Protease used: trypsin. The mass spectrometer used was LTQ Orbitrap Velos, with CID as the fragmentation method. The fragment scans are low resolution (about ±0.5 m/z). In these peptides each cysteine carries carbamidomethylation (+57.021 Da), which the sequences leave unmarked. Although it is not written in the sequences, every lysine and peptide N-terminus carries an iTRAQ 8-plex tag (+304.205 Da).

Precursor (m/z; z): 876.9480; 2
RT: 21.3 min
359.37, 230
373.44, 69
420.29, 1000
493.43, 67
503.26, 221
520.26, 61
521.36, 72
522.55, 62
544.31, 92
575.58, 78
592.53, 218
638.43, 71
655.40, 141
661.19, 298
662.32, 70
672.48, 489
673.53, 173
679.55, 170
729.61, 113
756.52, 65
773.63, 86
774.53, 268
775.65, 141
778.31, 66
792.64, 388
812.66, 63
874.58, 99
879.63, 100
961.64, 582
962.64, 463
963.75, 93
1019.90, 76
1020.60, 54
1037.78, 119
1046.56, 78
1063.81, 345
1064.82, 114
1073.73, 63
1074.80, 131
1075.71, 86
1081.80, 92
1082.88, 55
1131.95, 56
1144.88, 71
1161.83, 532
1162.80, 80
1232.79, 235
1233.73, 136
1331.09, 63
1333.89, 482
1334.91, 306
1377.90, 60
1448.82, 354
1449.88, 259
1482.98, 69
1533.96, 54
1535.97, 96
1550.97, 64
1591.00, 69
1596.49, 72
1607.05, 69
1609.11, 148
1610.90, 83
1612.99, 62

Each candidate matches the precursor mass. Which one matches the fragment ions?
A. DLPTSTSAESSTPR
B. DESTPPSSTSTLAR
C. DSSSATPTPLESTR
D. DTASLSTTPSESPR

Answer D: DTASLSTTPSESPR.

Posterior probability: 0.99
Annotation: 359.37 y3, 575.58 y5, 672.48 y6, 773.63 y7, 874.58 y8, 961.64 y9, 1074.80 y10, 1161.83 y11, 1232.79 y12, 1333.89 y13, 420.29 b1, 521.36 b2, 592.53 b3, 679.55 b4, 792.64 b5, 879.63 b6, 1081.80 b8, 655.40 y6-17, 756.52 y7-17, 774.53 b5-18, 1063.81 b8-18, 1377.90 b11-17, 493.43 a2, 1550.97 a13, 673.53 y6 isotope, 775.65 b5-18 isotope, 1064.82 b8-18 isotope, 1075.71 y10 isotope, 1082.88 b8 isotope, 1162.80 y11 isotope, 1233.73 y12 isotope, 1334.91 y13 isotope